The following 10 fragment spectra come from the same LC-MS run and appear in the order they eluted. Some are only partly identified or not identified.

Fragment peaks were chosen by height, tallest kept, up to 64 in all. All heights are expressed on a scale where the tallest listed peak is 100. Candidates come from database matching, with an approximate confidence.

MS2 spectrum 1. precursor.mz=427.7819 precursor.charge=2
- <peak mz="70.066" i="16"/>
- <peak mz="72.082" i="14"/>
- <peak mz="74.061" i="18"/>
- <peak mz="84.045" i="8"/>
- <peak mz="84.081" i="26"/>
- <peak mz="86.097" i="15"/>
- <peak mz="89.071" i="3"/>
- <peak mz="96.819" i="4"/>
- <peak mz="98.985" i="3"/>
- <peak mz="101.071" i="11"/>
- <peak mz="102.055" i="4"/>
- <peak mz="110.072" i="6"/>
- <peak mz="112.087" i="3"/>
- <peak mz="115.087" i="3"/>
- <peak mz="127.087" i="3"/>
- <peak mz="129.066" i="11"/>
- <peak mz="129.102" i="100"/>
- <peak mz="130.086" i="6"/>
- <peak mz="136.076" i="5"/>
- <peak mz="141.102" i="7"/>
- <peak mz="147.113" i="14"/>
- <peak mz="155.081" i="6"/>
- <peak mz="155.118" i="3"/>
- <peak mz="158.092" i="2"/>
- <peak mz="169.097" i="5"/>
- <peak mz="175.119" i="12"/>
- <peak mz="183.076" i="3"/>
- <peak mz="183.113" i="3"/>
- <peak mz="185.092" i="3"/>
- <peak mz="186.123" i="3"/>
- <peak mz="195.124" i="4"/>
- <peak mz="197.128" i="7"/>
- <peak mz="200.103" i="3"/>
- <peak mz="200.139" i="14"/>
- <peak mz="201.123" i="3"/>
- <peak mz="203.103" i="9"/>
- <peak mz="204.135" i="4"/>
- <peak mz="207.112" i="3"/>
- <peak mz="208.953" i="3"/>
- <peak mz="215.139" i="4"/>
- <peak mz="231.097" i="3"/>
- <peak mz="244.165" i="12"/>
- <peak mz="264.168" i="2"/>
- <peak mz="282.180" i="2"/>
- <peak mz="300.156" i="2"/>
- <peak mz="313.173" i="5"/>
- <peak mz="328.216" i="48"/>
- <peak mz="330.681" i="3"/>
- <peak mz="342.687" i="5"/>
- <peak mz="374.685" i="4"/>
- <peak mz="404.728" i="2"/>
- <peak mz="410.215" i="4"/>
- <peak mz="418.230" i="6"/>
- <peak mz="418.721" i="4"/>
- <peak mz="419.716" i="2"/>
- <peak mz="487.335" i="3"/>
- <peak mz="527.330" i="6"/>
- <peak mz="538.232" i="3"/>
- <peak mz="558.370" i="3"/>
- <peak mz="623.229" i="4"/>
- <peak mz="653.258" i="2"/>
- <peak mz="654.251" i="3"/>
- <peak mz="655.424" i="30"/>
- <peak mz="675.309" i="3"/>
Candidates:
  AKPAALRK (fair, 65%)
Precursor neutral mass: 853.549 Da
Matched peaks: 70.066 is imm(P); 84.081 is imm(K-NH3); 86.097 is imm(L/I); 112.087 is imm(R-NH3); 129.102 is y_1-H2O; 130.086 is y_1-NH3; 147.113 is y_1; 183.113 is b_2-NH3; 200.139 is b_2; 328.216 is y_6++; 487.335 is y_4; 558.370 is y_5; 655.424 is y_6

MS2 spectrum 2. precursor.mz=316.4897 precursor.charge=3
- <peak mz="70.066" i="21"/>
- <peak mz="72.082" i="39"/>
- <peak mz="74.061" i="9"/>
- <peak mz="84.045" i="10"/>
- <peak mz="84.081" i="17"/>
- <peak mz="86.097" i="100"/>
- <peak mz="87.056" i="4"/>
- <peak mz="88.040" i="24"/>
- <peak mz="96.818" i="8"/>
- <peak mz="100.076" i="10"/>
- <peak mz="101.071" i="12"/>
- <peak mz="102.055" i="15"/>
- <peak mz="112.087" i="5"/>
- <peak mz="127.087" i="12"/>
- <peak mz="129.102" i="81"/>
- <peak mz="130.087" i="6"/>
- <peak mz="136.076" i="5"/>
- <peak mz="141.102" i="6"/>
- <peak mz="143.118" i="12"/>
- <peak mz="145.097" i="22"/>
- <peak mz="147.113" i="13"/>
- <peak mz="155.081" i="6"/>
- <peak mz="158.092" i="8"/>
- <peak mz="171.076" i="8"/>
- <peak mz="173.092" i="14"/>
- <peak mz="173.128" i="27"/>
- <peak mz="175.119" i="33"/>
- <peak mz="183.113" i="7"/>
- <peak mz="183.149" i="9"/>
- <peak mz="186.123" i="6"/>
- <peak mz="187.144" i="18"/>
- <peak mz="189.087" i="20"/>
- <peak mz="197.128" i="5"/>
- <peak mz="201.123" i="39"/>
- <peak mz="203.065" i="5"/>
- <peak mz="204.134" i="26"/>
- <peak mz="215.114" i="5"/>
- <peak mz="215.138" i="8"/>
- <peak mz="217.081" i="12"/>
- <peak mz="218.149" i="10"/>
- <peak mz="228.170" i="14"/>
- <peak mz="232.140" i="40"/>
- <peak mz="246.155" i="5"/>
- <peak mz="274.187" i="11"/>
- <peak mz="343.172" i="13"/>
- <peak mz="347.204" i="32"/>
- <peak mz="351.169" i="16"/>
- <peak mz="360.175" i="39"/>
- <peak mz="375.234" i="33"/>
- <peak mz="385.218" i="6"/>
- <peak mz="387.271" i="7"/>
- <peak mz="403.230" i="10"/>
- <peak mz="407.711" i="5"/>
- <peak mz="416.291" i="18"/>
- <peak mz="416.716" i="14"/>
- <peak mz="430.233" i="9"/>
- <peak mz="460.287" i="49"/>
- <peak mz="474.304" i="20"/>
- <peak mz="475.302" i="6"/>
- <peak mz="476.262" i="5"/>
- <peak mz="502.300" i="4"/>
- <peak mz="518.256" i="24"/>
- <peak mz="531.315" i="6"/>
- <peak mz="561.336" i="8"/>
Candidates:
  DLRDSEGR (firm, 99%)
Precursor mass error: +0.5 ppm
Precursor neutral mass: 946.447 Da
Matched peaks: 84.045 is imm(E-H2O); 86.097 is imm(L/I); 88.040 is a_1; 102.055 is imm(E); 112.087 is imm(R-NH3); 158.092 is y_1-NH3; 175.119 is y_1; 201.123 is a_2; 215.114 is y_2-NH3; 232.140 is y_2; 343.172 is y_3-H2O; 351.169 is y_6-H2O++; 360.175 is y_6++; 385.218 is b_3; 407.711 is y_7-H2O++; 416.716 is y_7++

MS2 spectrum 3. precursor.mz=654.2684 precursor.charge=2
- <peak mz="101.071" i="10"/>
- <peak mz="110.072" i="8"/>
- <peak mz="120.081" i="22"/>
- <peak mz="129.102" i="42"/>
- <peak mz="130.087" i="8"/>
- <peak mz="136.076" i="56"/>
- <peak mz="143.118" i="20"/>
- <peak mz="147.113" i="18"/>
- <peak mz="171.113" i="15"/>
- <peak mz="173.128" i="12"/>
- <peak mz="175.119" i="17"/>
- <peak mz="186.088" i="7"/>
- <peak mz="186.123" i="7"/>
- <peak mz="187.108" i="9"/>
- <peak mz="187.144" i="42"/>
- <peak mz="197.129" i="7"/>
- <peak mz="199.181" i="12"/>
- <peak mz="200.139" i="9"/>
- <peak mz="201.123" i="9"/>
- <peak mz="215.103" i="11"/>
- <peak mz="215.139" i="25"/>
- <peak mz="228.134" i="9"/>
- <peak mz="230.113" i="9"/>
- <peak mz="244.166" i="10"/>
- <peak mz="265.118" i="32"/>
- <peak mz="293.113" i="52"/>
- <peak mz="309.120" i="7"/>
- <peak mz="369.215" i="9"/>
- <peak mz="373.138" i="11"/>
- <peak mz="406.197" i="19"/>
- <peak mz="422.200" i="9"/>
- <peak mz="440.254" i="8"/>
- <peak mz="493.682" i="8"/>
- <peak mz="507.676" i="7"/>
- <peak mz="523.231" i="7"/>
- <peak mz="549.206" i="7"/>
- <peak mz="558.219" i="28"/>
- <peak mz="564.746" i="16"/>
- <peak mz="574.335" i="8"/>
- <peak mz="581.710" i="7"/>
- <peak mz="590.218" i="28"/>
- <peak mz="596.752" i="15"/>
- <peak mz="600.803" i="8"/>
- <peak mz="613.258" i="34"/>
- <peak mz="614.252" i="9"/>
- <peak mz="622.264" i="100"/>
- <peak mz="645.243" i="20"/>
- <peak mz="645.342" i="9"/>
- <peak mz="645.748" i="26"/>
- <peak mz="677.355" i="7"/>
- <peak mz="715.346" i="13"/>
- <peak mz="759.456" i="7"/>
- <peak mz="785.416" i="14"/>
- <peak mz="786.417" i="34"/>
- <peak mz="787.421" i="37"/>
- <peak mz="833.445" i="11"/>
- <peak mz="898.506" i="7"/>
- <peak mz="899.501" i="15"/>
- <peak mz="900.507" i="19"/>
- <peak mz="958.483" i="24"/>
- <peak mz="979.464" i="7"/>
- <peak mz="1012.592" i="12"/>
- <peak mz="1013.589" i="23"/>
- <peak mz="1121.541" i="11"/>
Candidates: no peptide assigned
Precursor neutral mass: 1306.522 Da

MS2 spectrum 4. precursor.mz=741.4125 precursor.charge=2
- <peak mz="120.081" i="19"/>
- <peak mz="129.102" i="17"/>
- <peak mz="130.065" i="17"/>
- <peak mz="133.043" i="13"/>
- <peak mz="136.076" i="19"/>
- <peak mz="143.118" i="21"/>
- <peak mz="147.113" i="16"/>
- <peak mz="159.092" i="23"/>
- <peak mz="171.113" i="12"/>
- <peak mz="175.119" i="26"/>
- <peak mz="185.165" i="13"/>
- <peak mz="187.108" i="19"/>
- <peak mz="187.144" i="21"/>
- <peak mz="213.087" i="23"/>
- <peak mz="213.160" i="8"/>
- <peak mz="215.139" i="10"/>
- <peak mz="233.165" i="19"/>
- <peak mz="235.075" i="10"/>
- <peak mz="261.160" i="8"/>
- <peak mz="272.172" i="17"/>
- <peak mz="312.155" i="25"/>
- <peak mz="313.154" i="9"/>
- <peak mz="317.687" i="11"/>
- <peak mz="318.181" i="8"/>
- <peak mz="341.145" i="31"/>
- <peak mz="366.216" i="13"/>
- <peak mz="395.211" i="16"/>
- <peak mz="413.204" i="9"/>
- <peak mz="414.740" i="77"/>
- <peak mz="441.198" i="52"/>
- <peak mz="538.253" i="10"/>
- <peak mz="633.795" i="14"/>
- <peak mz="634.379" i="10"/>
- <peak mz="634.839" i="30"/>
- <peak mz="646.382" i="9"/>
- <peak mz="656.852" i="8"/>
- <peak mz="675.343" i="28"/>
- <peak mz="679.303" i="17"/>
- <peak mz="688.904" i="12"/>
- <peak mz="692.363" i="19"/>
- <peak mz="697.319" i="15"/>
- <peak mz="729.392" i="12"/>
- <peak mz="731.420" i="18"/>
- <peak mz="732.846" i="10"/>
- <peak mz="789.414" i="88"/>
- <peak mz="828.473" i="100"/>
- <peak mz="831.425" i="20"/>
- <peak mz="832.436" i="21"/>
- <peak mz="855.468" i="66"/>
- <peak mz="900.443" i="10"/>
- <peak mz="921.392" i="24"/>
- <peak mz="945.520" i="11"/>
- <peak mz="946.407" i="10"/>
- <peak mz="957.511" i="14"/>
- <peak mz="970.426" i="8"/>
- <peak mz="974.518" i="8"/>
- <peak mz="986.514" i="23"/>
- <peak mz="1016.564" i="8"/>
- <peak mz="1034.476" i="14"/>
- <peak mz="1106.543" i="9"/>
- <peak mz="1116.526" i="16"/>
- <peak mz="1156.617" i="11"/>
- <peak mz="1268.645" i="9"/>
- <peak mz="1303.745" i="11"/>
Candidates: no confident match
Precursor neutral mass: 1480.810 Da

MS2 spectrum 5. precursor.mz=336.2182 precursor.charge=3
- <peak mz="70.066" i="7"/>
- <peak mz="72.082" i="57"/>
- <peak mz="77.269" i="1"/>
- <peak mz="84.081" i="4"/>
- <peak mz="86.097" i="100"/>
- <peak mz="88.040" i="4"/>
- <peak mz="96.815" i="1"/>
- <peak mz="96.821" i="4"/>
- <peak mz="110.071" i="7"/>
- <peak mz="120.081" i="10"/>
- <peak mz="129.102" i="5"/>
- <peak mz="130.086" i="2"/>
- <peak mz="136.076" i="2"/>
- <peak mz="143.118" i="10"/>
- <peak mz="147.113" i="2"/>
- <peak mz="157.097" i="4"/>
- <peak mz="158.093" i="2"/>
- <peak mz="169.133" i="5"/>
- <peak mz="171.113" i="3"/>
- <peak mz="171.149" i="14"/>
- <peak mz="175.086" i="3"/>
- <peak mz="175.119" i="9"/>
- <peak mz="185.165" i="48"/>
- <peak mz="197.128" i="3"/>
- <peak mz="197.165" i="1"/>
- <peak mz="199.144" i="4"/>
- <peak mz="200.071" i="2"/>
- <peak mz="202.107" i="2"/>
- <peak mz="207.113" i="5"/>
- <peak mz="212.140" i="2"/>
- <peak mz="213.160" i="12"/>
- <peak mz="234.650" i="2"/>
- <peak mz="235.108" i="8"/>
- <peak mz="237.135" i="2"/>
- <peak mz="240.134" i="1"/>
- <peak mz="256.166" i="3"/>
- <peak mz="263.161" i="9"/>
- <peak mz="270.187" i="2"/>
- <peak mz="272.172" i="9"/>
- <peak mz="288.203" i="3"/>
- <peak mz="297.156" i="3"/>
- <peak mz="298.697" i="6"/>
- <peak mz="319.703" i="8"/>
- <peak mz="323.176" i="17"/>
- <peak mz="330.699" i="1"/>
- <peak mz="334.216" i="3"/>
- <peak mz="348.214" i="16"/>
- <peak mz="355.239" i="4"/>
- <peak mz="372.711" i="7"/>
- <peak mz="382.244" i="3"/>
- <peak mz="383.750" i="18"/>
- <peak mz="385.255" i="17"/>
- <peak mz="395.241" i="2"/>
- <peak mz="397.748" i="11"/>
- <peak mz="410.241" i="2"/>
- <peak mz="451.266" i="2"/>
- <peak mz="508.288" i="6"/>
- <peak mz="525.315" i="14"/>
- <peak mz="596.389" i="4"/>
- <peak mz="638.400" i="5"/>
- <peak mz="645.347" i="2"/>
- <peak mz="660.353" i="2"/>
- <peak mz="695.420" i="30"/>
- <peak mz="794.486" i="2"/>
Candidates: no reliable match
Precursor neutral mass: 1005.633 Da

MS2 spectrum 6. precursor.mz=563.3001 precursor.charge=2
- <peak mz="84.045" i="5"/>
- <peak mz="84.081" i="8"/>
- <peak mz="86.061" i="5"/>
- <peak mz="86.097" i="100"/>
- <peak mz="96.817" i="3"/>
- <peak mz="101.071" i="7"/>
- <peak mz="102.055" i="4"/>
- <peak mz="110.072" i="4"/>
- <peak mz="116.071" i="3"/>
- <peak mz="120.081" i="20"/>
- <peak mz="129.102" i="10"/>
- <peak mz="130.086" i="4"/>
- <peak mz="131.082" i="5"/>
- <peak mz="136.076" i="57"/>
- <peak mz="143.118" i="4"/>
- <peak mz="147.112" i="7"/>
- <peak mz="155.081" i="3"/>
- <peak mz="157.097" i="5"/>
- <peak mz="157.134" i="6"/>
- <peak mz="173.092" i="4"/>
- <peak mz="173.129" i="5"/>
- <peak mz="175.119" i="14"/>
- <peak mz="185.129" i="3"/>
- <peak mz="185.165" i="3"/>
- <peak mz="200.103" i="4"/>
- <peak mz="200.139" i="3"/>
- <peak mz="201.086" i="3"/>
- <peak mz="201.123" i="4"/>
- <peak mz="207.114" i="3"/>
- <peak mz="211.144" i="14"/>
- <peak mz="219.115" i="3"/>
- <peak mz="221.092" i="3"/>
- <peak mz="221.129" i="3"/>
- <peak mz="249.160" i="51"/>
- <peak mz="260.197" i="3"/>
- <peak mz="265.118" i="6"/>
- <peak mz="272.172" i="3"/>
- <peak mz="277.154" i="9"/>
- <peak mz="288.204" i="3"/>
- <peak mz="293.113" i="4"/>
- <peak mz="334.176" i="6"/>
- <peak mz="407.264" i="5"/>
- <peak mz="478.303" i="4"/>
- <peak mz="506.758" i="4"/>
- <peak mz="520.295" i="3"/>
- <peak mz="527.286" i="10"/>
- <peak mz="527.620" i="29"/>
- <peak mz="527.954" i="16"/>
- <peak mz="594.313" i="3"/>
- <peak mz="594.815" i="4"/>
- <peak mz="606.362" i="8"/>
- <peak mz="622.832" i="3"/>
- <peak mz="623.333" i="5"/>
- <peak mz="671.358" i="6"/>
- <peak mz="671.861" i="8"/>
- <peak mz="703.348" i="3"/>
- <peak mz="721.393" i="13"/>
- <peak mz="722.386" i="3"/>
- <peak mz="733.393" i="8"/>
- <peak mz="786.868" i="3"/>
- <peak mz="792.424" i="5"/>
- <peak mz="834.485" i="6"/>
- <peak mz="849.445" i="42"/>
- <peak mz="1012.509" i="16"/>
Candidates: unidentified
Precursor neutral mass: 1124.586 Da

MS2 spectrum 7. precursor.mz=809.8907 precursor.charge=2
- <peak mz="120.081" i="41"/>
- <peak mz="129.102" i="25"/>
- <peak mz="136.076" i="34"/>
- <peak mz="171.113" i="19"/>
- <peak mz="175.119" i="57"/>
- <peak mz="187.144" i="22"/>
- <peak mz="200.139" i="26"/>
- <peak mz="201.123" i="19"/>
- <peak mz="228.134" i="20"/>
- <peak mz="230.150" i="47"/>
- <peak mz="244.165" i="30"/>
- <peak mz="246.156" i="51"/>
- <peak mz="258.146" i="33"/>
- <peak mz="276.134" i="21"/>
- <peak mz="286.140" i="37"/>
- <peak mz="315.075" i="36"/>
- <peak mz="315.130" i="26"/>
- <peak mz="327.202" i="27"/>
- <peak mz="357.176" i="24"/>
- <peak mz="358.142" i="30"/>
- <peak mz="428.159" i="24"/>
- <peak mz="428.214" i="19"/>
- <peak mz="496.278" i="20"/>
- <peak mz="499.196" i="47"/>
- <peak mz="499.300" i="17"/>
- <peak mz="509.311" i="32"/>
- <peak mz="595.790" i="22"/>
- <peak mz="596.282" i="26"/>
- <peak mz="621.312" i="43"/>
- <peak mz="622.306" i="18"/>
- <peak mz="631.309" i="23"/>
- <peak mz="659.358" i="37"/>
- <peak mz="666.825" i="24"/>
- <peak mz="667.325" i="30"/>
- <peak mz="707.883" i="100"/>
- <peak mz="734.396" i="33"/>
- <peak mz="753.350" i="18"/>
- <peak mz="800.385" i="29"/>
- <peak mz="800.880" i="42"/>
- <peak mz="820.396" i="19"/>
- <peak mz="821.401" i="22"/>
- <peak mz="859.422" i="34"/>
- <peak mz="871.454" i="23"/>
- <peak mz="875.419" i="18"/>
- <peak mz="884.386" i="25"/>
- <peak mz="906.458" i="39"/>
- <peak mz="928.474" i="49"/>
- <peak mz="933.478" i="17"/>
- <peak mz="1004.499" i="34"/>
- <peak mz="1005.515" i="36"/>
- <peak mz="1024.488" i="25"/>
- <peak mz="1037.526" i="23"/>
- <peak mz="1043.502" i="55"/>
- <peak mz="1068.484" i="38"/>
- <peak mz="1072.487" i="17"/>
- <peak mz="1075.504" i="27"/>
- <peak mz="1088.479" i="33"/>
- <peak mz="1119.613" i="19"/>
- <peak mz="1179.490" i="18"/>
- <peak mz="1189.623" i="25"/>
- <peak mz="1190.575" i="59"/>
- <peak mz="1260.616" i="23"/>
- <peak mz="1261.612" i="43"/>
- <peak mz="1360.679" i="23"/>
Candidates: not identified
Precursor neutral mass: 1617.767 Da

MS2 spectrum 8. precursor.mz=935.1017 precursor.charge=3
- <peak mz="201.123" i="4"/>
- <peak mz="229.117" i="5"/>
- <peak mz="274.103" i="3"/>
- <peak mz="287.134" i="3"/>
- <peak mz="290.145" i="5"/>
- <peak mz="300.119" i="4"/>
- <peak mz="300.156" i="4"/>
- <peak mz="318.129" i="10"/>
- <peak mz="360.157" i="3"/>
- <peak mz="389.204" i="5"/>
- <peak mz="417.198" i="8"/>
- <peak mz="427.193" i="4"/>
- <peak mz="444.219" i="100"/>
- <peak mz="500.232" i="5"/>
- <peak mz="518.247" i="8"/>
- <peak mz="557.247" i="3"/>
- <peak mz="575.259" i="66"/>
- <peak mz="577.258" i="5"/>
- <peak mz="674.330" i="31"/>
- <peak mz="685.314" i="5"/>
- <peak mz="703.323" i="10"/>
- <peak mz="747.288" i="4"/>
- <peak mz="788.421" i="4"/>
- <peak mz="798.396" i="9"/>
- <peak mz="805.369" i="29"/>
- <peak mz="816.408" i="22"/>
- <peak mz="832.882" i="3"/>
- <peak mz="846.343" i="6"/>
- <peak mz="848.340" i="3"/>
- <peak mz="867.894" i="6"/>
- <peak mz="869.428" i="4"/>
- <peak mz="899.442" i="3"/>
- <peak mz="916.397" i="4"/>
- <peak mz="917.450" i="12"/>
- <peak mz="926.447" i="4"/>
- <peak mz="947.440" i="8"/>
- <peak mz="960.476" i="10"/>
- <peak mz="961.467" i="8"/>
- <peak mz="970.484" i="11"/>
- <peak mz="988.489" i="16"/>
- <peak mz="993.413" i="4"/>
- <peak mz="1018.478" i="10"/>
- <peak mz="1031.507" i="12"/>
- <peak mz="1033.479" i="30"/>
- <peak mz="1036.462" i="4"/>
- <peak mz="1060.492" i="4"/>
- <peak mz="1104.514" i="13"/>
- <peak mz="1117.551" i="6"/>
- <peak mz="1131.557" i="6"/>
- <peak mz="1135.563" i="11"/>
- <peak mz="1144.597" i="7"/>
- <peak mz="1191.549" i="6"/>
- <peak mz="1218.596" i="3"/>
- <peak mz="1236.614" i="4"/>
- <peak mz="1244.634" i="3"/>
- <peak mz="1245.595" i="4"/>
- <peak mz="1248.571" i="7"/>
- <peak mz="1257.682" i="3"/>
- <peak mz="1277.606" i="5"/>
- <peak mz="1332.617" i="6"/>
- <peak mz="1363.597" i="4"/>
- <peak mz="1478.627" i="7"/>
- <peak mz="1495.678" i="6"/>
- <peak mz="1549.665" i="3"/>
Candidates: no confident match
Precursor neutral mass: 2802.283 Da

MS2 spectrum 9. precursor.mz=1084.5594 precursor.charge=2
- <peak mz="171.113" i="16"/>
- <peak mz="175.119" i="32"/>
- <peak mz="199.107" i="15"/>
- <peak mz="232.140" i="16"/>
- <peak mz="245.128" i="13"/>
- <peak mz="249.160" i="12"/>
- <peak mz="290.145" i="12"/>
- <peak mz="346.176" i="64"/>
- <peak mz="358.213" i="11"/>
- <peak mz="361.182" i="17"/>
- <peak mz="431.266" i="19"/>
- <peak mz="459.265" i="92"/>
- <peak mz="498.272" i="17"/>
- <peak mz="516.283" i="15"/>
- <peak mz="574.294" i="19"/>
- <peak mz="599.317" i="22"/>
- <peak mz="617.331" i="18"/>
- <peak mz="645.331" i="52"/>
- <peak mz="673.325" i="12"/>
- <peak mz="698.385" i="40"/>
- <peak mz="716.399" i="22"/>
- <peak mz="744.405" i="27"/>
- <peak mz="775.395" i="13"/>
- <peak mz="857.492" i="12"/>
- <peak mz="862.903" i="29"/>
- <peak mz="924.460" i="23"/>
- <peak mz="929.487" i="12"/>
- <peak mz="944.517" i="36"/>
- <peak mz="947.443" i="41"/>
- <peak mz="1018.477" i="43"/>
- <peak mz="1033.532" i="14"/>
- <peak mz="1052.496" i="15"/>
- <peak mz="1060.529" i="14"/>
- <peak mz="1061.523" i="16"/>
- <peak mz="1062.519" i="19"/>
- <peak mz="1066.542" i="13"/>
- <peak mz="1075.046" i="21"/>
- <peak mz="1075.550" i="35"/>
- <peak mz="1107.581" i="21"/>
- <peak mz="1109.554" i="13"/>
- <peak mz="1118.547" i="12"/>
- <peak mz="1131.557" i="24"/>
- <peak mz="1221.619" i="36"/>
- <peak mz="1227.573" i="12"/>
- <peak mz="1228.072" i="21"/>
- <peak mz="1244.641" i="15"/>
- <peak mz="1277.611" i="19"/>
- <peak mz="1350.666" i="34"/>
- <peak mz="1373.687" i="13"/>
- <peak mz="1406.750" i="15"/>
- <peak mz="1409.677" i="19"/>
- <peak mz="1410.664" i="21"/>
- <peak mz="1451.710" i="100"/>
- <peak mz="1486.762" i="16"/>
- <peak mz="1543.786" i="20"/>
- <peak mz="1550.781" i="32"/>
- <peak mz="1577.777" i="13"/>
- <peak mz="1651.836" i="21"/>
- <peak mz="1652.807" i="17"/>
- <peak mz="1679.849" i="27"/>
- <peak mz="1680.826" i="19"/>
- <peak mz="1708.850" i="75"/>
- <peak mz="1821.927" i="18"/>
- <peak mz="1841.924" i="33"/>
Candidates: unassigned
Precursor neutral mass: 2167.104 Da

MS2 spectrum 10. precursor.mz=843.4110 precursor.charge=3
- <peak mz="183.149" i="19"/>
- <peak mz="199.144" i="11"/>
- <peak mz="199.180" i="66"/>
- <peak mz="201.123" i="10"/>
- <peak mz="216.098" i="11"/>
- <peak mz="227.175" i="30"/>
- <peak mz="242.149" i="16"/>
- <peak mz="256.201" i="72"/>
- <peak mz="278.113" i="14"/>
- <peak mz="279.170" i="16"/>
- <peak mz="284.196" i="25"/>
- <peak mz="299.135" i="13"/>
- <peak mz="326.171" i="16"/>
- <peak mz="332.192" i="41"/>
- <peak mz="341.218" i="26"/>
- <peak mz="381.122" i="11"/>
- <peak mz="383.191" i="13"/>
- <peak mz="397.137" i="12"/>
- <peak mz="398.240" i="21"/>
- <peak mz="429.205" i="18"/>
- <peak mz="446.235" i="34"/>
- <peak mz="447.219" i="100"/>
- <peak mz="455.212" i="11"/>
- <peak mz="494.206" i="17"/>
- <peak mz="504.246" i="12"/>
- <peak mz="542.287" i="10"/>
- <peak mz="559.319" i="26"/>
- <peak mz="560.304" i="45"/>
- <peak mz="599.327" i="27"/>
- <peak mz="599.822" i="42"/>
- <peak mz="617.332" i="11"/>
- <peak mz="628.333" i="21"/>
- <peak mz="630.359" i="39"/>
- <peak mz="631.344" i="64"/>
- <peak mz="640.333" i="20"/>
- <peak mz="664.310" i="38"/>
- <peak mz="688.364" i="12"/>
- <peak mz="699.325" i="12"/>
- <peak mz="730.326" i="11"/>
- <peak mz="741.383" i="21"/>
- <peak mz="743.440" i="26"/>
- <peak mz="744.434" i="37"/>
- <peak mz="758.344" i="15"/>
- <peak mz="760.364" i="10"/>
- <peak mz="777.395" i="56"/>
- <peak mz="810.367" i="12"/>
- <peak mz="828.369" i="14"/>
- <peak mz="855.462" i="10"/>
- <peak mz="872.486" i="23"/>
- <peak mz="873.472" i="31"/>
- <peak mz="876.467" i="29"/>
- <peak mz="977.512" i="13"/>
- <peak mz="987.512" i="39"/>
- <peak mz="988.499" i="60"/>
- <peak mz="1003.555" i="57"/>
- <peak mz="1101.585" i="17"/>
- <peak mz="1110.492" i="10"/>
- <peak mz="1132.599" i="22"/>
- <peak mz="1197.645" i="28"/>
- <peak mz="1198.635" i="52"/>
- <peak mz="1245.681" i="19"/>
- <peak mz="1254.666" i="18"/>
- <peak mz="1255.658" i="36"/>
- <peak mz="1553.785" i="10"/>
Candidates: unidentified
Precursor neutral mass: 2527.211 Da

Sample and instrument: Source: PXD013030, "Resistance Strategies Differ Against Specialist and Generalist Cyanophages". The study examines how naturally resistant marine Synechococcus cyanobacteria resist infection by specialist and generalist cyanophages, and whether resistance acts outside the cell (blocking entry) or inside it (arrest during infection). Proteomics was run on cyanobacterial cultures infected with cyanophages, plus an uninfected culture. Sample conditions: organism: Synechococcus; treatment: uninfected. The proteins underwent trypsin digestion. Fragmentation by HCD; spectra measured on Q Exactive.